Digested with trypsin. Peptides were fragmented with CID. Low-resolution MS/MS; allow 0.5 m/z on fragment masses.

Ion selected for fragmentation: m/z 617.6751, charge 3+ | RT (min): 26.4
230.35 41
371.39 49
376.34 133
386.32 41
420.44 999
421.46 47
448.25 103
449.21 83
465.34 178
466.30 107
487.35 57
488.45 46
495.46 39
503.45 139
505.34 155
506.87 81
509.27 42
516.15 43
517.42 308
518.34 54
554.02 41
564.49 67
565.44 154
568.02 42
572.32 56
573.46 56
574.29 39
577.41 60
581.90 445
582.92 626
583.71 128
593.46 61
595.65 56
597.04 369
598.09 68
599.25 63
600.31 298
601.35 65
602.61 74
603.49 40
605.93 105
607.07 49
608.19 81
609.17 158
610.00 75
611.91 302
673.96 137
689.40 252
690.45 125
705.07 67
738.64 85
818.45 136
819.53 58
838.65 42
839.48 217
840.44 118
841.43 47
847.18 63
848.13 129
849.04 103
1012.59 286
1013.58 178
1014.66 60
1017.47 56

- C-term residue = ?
  The residue is lysine (K).

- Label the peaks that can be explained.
  376.34 (y1 +K[TMT6plex]), 505.34 (y2 +E), 689.40 (y4 +AL), 818.45 (y5 +E), 1012.59 (y7 +GH), 506.87 (y7++), 564.49 (y8++ +D), 705.07 (y11++ +PPS), 386.32 (b1 +[TMT6plex]-R), 839.48 (b6), 420.44 (b6++), 517.42 (b8++ +GH), 581.90 (b9++ +E), 673.96 (b11++ +AL), 738.64 (b12++ +E), 487.35 (y2-H2O), 608.19 (y9++ or b10-H2O++), 611.91 (p-H2O+++), 690.45 (y4 M+1), 819.53 (y5 M+1), 840.44 (b6 M+1), 1013.58 (y7 M+1)

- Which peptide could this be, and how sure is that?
  [TMT6plex]-RGPPSDGHEALEK[TMT6plex] (99%)